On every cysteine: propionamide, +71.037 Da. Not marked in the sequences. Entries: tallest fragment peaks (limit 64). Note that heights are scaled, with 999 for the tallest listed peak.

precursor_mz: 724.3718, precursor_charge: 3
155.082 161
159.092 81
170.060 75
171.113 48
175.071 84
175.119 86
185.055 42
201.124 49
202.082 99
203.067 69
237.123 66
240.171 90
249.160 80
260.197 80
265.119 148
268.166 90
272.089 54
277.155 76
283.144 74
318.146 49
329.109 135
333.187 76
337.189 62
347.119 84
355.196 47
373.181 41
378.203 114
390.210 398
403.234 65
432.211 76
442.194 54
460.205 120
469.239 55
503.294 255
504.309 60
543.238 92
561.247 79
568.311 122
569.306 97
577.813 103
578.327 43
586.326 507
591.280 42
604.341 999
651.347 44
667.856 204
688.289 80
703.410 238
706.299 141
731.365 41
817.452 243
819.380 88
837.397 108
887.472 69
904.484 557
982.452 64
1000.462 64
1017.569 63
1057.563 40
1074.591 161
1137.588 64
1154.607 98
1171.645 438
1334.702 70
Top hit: DSSGLTYIYPGISNVTLGGTR
Assignment confidence: confident, 99%
Precursor error: +1.4 ppm
Matched intensity: 86%
Bond coverage: 16 of 20
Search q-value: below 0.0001
Source protein: D-aspartate oxidase (DDO, P31228)
Location: 217-237
Measured neutral mass: 2170.094 Da
Stretches of unproven order: D1-S2, S3-G4, Y7-I8, G19-T20
Assignments: 604.34 (y6), 904.48 (y9), 586.33 (y12²⁺), 1171.65 (y12), 390.21 (y4), 503.29 (y5), 817.45 (y8), 703.41 (y7), 667.86 (y13²⁺), 1074.59 (y11), 155.08 (int(PG)), 265.12 (int(TY)), 706.30 (b7-H2O), 329.11 (b4-H2O), 568.31 (int(PGISNV)), 460.21 (b5), 378.20 (int(LTY)), 837.40 (b8), 577.81 (y12-NH3²⁺), 202.08 (int(SN)), 1154.61 (y12-NH3), 543.24 (b6-H2O), 268.17 (int(PGI)), 175.12 (y1), 175.07 (a2), 347.12 (b4), 249.16 (int(YI-CO)), 561.25 (b6), 333.19 (y3), 432.21 (a5), 277.16 (int(YI)), 1334.70 (y13), 203.07 (b2), 237.12 (int(TY-CO)), 982.45 (b9-H2O), 1000.46 (b9), 1017.57 (y10), 469.24 (int(PGISN)), 272.09 (b3-H2O), 442.19 (b5-H2O), 201.12 (int(IS)), 318.15 (int(YPG)), 171.11 (int(GL)), 355.20 (int(PGIS)), 185.06 (b2-H2O), 373.18 (y4-NH3), 1057.56 (y11-NH3)

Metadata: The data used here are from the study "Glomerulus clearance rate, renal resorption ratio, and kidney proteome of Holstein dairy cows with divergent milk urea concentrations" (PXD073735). The specimen is from Bos taurus. Recorded for this sample: strain: German Holstein; material: kidney cortex and medulla; medium: total mixed ration, 15% crude protein. Proteins were cut into peptides with trypsin. Acquisition was done on Q Exactive HF.